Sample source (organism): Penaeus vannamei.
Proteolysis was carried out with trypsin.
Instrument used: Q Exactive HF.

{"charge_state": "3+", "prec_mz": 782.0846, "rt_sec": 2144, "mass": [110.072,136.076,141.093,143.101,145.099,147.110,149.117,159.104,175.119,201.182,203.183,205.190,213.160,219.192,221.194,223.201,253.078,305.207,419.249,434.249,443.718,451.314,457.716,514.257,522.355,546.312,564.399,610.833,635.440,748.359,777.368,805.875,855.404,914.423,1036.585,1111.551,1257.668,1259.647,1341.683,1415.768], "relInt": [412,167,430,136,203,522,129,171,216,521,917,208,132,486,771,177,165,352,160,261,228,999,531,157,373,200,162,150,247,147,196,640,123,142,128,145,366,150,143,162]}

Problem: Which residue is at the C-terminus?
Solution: K, lysine.

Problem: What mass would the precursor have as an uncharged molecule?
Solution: 2343.232 Da = 3 × (m/z − 1.00728).

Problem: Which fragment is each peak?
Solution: y1 451.314 | y2 522.355 | b7^2+ 546.312 | b8^2+ 610.833 | y3 635.440 | b10^2+ 748.359 | b11^2+ 805.875 | b12^2+ 855.404

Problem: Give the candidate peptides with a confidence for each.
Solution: (+304.21)-RFTGPVEEC(+57.02)DDVLAK(+304.21) [almost certain]

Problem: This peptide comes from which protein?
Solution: Methenyltetrahydrofolate synthase domain-containing protein (C7M84_023786, A0A3R7Q0U0), residues 410 to 424 (shared; other genes: 1).

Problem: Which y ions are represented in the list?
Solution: y1, y2 and y3.